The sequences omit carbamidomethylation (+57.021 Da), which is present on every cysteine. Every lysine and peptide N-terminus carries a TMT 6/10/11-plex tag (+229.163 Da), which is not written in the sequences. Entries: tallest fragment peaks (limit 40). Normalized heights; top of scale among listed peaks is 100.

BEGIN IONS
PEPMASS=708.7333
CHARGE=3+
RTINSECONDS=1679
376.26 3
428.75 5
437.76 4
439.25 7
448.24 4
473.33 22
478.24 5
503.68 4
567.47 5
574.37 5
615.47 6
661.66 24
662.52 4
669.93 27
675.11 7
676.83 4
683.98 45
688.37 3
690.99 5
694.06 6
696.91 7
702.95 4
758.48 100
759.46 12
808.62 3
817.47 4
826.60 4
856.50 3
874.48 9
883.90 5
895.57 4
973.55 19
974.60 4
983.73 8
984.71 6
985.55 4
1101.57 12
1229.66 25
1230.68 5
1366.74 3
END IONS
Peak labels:
376.26	y1 +K
473.33	y2 +P
574.37	y3 +T
758.48	y5 +PS
895.57	y6 +H
448.24	y6++
883.90	y14++
874.48	b6
973.55	b7 +V
1101.57	b8 +Q
1229.66	b9 +Q
615.47	b9++
1366.74	b10 +H
683.98	b10++
826.60	b13++ +PST
567.47	y8-H2O++
856.50	b6-H2O
478.24	b7-H2O++
817.47	b13-H2O++
759.46	y5 13C
974.60	b7 13C
1230.68	b9 13C
Best match: QLTSNTVQQHPSTPK
Confidence in the match: high
Not ruled out: nothing close
Molecular formula: C86[13C]8H156N24[15N]2O29; Calculated mass: 2123.1741 Da; Intensity explained: 70%; Backbone bonds with an ion: 9 of 14; Protein: Nuclear factor of activated T-cells 5 (NFAT5, O94916); Location: 123-137; Stretches of unproven order: L2-T6, P11-S12

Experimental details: The material is from Homo sapiens. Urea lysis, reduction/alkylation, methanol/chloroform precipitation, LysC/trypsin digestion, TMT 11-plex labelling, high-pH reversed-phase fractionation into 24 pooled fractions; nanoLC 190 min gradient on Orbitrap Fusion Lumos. Sample details: run type: fraction series; strain: Jurkat; material: cells; health: T-cell acute lymphoblastic leukemia cell line; time: 4 hours; tmt channels: vehicle (DMSO) x3, ALV1 1 µM, ALV2 1 µM; fraction: 7. For digestion, trypsin was used. Instrument: Orbitrap Fusion Lumos, CID. Fragments were measured at unit resolution, so match them within 0.5 m/z.